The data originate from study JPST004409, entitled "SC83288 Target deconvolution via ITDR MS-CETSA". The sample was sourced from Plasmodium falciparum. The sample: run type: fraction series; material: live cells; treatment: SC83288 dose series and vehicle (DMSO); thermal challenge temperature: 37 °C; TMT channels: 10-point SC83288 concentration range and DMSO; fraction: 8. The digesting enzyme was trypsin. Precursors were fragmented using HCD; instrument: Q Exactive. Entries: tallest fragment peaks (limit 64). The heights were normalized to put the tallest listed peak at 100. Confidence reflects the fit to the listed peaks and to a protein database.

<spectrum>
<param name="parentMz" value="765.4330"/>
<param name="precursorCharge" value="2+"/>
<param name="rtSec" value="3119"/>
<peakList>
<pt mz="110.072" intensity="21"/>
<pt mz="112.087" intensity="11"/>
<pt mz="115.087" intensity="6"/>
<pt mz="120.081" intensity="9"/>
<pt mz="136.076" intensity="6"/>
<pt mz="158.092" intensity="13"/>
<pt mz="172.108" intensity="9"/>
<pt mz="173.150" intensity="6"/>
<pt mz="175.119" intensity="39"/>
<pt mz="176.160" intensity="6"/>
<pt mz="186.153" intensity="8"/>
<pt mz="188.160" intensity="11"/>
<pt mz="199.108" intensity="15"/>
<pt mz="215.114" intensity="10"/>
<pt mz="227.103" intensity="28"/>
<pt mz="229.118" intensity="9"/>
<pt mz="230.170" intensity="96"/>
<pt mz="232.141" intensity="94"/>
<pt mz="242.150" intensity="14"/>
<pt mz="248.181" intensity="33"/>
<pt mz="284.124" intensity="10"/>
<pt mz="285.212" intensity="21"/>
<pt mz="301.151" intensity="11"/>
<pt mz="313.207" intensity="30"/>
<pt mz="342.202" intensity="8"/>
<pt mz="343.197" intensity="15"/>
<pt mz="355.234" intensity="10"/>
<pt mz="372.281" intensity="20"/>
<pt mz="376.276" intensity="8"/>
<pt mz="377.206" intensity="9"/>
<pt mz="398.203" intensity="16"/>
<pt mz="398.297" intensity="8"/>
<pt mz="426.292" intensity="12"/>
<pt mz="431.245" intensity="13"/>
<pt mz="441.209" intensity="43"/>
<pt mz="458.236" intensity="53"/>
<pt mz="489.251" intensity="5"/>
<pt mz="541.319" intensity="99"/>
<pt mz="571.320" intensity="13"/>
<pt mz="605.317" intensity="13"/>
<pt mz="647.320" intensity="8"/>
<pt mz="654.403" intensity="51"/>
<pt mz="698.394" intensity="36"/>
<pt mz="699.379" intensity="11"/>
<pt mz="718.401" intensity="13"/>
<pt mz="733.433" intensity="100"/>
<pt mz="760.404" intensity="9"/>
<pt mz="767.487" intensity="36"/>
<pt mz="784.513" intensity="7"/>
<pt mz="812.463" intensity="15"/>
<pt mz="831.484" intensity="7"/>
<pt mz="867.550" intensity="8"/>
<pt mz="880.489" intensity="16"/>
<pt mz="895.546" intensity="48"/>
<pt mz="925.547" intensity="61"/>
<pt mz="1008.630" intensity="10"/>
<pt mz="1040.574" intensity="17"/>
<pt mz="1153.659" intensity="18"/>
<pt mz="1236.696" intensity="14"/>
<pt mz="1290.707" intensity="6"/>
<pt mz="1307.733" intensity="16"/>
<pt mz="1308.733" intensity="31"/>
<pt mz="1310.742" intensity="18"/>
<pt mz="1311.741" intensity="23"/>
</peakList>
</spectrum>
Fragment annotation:
- 112.087: Imm-R-NH3
- 158.092: y1-NH3
- 175.119: y1
- 215.114: y2-NH3
- 230.170: intact tag
- 232.141: y2
- 284.124: int. PEG
- 342.202: int. LDI
- 355.234: int. IIQ
- 377.206: b1
- 426.292: b2-CH4SO
- 441.209: y4-NH3
- 458.236: y4
- 541.319: b3-CH4SO
- 571.320: y5
- 605.317: b3
- 654.403: b4-CH4SO
- 699.379: y6
- 718.401: b4
- 733.433: precursor-CH4SO++
- 767.487: b5-CH4SO
- 812.463: y7
- 831.484: b5
- 895.546: b6-CH4SO
- 925.547: y8
- 1008.630: b7-CH4SO
- 1040.574: y9
- 1153.659: y10
Candidates, best first: {"[TMT6plex]-M[Oxidation]LDIIQIPEGR": "confident, 99%"}
Modifications: a TMT 6/10/11-plex tag on the N-terminus and oxidation on M1 | Share of listed intensity explained: 64% | Source protein: Ribonucleotide reductase small subunit (Q6BBQ6) | Residues: 90-100 | Organism: Plasmodium falciparum